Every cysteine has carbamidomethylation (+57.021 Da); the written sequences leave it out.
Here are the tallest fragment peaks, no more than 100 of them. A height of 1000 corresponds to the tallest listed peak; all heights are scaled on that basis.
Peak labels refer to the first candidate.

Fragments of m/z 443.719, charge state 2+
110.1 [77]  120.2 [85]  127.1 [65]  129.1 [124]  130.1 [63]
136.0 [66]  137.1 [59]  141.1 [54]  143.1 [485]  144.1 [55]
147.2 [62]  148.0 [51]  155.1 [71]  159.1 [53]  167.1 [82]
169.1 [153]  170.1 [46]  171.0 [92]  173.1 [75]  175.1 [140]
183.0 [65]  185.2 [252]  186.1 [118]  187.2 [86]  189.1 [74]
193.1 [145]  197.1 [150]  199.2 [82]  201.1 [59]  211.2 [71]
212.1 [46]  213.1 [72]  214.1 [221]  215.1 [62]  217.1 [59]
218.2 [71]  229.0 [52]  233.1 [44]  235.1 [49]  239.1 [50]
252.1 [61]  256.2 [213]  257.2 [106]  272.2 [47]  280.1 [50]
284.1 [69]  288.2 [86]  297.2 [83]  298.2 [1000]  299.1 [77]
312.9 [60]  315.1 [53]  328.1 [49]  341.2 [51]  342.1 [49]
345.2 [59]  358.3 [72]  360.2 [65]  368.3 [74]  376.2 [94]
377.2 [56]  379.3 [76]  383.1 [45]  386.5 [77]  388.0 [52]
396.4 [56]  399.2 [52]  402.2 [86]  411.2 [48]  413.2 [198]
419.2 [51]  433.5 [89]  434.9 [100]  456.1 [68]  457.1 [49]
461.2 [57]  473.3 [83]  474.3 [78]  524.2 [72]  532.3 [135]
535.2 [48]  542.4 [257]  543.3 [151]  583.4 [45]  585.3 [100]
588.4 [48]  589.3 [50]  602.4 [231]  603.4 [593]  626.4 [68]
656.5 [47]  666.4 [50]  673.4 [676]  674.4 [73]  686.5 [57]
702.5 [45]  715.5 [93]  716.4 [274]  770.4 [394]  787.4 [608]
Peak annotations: 185.2 -> y1 +R[Label:13C(6)15N(4)] | 298.2 -> y2 +L | 413.2 -> y3 +D | 542.4 -> y4 +E | 673.4 -> y5 +M | 787.4 -> y6 +N | 214.1 -> b2 +VN | 345.2 -> b3 +M | 589.3 -> b5 +ED | 167.1 -> y1-H2O | 524.2 -> y4-H2O | 770.4 -> y6-NH3 | 197.1 -> b2-NH3 | 434.9 -> precursor-H2O^2
Peptide call: VNMEDLR[Label:13C(6)15N(4)], confident, 99%
Modified residues: a heavy SILAC label on R7
Monoisotopic mass: 885.4254 Da
Matched intensity: 35%
Bond coverage: 6 of 6
Neutral mass: 885.423 Da
Order taken from the database: none

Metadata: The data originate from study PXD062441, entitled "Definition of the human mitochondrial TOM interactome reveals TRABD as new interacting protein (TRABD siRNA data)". Sample from Homo sapiens. Protease for the digest: trypsin. The spectra come from Orbitrap Ascend, and fragmentation was by HCD. The fragment scans are low resolution (about ±0.5 m/z).